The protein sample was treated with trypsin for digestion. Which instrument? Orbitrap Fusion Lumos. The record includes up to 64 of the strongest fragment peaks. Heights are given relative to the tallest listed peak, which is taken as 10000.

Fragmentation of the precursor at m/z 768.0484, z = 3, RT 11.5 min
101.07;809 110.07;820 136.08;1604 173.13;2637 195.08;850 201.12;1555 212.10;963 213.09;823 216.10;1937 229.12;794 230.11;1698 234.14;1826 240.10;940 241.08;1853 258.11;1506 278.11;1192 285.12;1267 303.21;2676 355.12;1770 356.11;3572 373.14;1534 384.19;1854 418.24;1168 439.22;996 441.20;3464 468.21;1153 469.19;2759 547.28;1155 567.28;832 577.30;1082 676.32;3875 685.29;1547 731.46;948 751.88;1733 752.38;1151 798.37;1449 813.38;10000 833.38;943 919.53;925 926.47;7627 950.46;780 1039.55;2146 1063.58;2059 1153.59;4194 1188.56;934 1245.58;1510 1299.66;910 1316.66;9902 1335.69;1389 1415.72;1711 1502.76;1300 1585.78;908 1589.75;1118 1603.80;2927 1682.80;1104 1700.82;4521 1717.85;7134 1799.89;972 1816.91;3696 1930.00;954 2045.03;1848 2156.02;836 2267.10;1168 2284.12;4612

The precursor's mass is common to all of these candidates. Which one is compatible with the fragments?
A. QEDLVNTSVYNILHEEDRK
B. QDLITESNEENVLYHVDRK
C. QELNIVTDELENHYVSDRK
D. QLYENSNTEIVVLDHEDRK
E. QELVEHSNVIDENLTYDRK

Answer: A

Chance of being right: 99%
Labelled peaks: y2 at 303.21, y3 at 418.24, y4 at 547.28, y5 at 676.32, y6 at 813.38, y7 at 926.47, y8 at 1039.55, y9 at 1153.59, y9++ at 577.30, y10 at 1316.66, y11 at 1415.72, y12 at 1502.76, y12++ at 751.88, y13 at 1603.80, y14 at 1717.85, y15 at 1816.91, y16 at 1930.00, y17 at 2045.03, b2 at 258.11, b3 at 373.14, b18 at 2156.02, y13-H2O at 1585.78, y14-NH3 at 1700.82, y15-NH3 at 1799.89, b2-H2O at 240.10, b2-NH3 at 241.08, b3-H2O at 355.12, b3-NH3 at 356.11, b4-H2O at 468.21, b4-NH3 at 469.19, b5-H2O at 567.28, b11-H2O at 1245.58, a1 at 101.07, a2 at 230.11, int DL-CO at 201.12, int NT at 216.10, int DL at 229.12, int YN at 278.11, imm(H) at 110.07, imm(Y) at 136.08